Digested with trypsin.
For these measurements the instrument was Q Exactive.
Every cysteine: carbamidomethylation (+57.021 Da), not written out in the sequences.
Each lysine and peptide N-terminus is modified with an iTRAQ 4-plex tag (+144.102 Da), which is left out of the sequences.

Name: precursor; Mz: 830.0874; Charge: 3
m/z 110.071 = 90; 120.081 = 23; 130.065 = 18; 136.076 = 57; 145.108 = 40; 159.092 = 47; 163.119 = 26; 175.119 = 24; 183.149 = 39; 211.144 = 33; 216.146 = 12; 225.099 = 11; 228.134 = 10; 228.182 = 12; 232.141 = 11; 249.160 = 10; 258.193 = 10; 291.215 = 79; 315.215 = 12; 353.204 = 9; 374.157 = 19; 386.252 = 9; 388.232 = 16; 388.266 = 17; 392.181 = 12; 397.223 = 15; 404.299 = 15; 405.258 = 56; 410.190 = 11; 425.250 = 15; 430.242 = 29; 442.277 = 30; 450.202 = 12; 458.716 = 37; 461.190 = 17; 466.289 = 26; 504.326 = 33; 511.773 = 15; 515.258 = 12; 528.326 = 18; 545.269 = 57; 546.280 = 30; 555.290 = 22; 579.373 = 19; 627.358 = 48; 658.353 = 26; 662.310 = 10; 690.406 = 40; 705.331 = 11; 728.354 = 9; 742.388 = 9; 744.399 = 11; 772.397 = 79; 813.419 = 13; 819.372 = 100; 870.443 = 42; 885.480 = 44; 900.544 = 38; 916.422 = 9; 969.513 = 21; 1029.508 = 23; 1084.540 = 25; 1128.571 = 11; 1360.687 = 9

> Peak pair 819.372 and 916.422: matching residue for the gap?
Gap of 97.050 observed, consistent with residue mass 97.053 for proline (P).

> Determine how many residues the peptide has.
Peptide length = 24 residues.

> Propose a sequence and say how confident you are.
GANSSSGNPLVYLDVGADGQPLGR (prob. 99%)

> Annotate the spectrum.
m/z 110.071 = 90 ?; 120.081 = 23 ?; 130.065 = 18 ?; 136.076 = 57 Y immonium; 145.108 = 40 intact tag; 159.092 = 47 ?; 163.119 = 26 ?; 175.119 = 24 y1; 183.149 = 39 ?; 211.144 = 33 ?; 216.146 = 12 ?; 225.099 = 11 ?; 228.134 = 10 internal-VGA; 228.182 = 12 ?; 232.141 = 11 y2; 249.160 = 10 ?; 258.193 = 10 ?; 291.215 = 79 ?; 315.215 = 12 ?; 353.204 = 9 ?; 374.157 = 19 ?; 386.252 = 9 ?; 388.232 = 16 ?; 388.266 = 17 ?; 392.181 = 12 internal-YLD; 397.223 = 15 ?; 404.299 = 15 ?; 405.258 = 56 ?; 410.190 = 11 ?; 425.250 = 15 y4-NH3; 430.242 = 29 ?; 442.277 = 30 y4; 450.202 = 12 ?; 458.716 = 37 ?; 461.190 = 17 ?; 466.289 = 26 ?; 504.326 = 33 ?; 511.773 = 15 ?; 515.258 = 12 ?; 528.326 = 18 ?; 545.269 = 57 ?; 546.280 = 30 ?; 555.290 = 22 ?; 579.373 = 19 ?; 627.358 = 48 y6; 658.353 = 26 ?; 662.310 = 10 ?; 690.406 = 40 ?; 705.331 = 11 b7; 728.354 = 9 ?; 742.388 = 9 y7; 744.399 = 11 ?; 772.397 = 79 ?; 813.419 = 13 y8; 819.372 = 100 b8; 870.443 = 42 y9; 885.480 = 44 ?; 900.544 = 38 ?; 916.422 = 9 b9; 969.513 = 21 y10; 1029.508 = 23 b10; 1084.540 = 25 y11; 1128.571 = 11 b11; 1360.687 = 9 y13

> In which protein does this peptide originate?
Peptidyl-prolyl cis-trans isomerase F, mitochondrial (Ppif, Q99KR7), residues 37 to 60; it is shared, with other genes numbering 1.

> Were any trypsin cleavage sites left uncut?
Missed sites: 0.

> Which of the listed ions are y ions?
y1, y2, y4, y6, y7, y8, y9, y10, y11 and y13.

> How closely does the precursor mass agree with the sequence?
Calculation gives m/z 830.0898, hence an error of -2.9 ppm.